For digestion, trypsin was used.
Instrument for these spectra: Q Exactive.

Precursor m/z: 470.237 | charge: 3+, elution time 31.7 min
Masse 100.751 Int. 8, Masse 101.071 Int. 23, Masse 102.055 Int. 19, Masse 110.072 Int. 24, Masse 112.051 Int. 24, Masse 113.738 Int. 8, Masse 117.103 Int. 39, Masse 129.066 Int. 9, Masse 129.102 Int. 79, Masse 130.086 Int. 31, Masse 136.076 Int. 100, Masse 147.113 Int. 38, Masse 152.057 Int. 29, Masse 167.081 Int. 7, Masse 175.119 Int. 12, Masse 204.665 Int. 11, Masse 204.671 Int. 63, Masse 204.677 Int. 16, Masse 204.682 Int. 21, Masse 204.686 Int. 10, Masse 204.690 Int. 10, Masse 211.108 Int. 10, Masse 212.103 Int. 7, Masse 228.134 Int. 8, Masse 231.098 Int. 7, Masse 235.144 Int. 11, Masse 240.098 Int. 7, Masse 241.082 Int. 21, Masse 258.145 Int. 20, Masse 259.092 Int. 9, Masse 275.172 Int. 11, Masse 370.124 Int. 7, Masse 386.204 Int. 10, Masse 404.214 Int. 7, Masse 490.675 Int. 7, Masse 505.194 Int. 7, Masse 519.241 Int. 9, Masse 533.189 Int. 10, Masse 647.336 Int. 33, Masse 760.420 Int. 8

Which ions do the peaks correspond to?
136.076 imm Y, 129.102 y1-H2O+, 147.113 y1+, 647.336 y5+, 130.086 y1-NH3+, 101.071 imm Q, 258.145 y2-NH3+, 102.055 imm E, 275.172 y2+, 211.108 b2-NH3+, 386.204 y3-H2O+, 519.241 y4+, 228.134 b2+, 760.420 y6+, 404.214 y3+

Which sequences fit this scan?
  VQEEYIKDEQK | 0.99

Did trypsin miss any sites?
The sequence shows 1: after K7.

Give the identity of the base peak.
m/z 136.076 is assigned as imm Y, that is, the immonium ion of tyrosine.

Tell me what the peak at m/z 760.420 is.
mz=760.420; ion=y6+; description=the last 6 residues (IKDEQK), charge 1+

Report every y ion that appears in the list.
y1, y2, y3, y4, y5 and y6.